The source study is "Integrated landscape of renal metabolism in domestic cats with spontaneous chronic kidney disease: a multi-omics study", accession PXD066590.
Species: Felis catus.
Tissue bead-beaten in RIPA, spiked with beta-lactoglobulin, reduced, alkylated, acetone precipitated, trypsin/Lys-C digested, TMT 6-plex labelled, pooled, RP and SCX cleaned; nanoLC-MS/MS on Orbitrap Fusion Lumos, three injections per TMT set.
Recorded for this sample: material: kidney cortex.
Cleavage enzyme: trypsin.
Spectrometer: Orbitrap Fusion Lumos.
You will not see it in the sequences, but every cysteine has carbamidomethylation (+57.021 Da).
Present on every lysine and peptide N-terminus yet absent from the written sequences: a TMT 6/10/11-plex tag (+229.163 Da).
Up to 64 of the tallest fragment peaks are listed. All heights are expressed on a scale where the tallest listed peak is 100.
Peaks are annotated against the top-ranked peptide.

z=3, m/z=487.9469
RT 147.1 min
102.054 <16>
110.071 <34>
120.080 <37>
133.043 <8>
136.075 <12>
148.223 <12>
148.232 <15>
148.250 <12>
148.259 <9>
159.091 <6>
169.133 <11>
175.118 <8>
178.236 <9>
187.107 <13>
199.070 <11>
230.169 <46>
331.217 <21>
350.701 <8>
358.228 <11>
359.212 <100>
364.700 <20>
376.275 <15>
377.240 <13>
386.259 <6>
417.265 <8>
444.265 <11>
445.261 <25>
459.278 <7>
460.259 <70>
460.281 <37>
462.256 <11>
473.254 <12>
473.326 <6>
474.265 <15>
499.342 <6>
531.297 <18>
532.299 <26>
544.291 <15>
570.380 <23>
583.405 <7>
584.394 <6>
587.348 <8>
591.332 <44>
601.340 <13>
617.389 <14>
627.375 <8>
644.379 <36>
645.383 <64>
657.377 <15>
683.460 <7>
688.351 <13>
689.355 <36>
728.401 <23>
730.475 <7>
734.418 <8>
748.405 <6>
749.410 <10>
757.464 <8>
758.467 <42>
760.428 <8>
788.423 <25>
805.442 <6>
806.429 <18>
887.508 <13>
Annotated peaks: y1 +R (175.118), y4 +GLE (474.265), y5 +L (587.348), y6 +F (734.418), b2 +AG (358.228), b3 +N(deam) (473.254), b4 +A (544.291), b5 +L (657.377), y7-17 (788.423), a3 (445.261), Imm-E (102.054), Imm-F (120.080), intact tag (230.169)
Likeliest peptide: AGN(deam)ALAFLGLER, probability 90%
Precursor error: -0.1 ppm; Bond coverage: 8 of 11; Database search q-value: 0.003; Protein match: 2-amino-3-carboxymuconate-6-semialdehyde decarboxylase (ACMSD, A0ABI7Y5Y0); Protein positions: 321-332; Order not shown by the fragments: A1-G2, G9-E11